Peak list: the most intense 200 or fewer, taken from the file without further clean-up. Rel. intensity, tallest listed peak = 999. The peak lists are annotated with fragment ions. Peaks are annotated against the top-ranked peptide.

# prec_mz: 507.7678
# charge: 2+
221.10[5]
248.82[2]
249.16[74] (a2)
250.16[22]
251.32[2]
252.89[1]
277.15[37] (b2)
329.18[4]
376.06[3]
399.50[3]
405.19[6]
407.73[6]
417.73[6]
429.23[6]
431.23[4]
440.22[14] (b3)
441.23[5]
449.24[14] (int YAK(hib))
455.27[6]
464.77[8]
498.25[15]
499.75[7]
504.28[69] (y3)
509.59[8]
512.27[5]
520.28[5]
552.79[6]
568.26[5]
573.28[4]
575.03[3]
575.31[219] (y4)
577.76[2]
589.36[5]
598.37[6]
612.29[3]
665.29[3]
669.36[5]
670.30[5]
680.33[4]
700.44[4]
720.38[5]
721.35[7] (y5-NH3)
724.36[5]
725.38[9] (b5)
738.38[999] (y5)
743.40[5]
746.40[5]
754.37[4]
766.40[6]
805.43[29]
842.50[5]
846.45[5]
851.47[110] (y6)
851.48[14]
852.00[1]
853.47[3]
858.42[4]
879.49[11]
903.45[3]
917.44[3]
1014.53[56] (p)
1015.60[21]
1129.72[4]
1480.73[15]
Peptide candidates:
- YIYAK(hib)DR	very likely, 90%
Chemical formula: C47H71N11O14 | Error: +2.8 ppm | Bonds covered: 5 of 6 | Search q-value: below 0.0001

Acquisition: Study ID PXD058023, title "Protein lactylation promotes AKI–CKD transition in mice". Source organism: Mus musculus. Recorded for this sample: material: kidney. Cleavage enzyme: trypsin. The spectra were recorded on timsTOF Pro. Peaks come from MaxQuant's processed lists, in which most multiply charged fragments are given as 1+.